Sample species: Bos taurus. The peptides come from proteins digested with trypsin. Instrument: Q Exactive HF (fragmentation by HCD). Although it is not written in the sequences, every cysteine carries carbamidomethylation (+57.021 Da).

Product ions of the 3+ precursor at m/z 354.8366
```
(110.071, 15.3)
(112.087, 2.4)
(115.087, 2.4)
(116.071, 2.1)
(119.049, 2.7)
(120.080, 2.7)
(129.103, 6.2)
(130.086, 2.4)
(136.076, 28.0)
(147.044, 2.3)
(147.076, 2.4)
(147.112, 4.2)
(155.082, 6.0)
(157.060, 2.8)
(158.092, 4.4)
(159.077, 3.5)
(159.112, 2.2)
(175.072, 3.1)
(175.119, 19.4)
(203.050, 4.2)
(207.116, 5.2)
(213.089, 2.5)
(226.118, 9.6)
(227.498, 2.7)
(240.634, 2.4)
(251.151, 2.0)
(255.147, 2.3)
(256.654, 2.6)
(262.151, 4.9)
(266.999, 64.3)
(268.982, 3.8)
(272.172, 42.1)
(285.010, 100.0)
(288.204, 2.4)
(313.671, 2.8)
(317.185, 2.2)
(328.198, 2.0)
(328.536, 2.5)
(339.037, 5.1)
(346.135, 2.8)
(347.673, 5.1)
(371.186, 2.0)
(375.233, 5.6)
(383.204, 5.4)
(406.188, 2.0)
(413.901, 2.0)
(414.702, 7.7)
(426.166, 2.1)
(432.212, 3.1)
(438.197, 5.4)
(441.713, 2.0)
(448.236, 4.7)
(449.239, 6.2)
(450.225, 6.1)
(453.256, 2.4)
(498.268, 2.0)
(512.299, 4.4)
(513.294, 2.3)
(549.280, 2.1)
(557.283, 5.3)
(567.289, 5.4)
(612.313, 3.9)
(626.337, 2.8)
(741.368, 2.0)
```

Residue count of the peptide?
The peptide has 9 residues.

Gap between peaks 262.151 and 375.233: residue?
The observed gap, 113.082, agrees with the residue mass of leucine or isoleucine (L/I), 113.084.

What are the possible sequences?
YASDNHLSR
Estimated confidence: 0.99

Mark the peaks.
110.07 -> immonium H | 112.09 -> immonium R-NH3 | 136.08 -> immonium Y | 158.09 -> y1-NH3 | 175.12 -> y1 | 207.12 -> a2 | 256.65 -> y4++ | 262.15 -> y2 | 313.67 -> y5++ | 371.19 -> y6++ | 375.23 -> y3 | 406.19 -> y7-NH3++ | 414.70 -> y7++ | 441.71 -> y8-NH3++ | 450.23 -> y8++ | 512.30 -> y4 | 626.34 -> y5 | 741.37 -> y6